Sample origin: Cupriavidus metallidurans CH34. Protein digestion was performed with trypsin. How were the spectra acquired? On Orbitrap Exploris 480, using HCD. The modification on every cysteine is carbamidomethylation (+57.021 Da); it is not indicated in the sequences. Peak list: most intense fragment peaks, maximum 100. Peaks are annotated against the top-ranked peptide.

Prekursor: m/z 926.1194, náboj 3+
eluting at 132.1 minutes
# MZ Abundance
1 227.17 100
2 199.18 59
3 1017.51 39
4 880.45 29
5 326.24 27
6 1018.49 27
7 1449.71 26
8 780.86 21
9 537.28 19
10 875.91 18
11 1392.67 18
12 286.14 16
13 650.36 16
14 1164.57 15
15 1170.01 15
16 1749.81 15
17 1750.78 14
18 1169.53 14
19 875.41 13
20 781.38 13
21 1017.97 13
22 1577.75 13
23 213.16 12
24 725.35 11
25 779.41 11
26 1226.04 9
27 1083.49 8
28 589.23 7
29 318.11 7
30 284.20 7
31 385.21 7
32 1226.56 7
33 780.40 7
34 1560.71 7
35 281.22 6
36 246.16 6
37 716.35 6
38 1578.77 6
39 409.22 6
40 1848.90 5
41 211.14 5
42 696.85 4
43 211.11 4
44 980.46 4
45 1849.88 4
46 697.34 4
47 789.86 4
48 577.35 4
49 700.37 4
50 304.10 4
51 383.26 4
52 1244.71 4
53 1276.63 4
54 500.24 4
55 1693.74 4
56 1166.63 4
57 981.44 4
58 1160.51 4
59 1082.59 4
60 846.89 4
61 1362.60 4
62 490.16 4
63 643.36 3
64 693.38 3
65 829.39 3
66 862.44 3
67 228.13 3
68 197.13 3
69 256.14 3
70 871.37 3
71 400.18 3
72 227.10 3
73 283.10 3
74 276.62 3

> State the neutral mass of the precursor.
Computed: 2775.336 Da. Method: (m/z − 1.00728) × 3.

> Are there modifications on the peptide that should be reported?
No reportable modification.

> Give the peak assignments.
199.18 → a(2)
213.16 → int(LV)
227.17 → b(2)
246.16 → y(2)
286.14 → int(LGD)
318.11 → int(MGE)
326.24 → b(3)
383.26 → int(LVLG)
385.21 → int(VLGD)
409.22 → y(3)
537.28 → y(5)
650.36 → y(6)
696.85 → y(12)^2+
716.35 → y(13)-18^2+
725.35 → y(13)^2+
779.41 → y(7)
780.86 → y(14)-17^2+
846.89 → y(15)^2+
862.44 → y(8)-18
875.41 → y(16)^2+
875.91 → y(16)^2+ isotope
880.45 → y(8)
980.46 → y(18)-18^2+
1017.51 → y(9)
1017.97 → y(19)^2+
1083.49 → y(20)^2+
1160.51 → y(22)-18^2+
1164.57 → y(10)
1169.53 → y(22)^2+
1226.04 → y(23)^2+
1392.67 → y(12)
1449.71 → y(13)
1560.71 → y(14)-17
1577.75 → y(14)
1749.81 → y(16)
1848.90 → y(17)

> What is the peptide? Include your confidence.
1) LLVLGDMGEVGDQGPMFHTEIGAYAR (almost certain)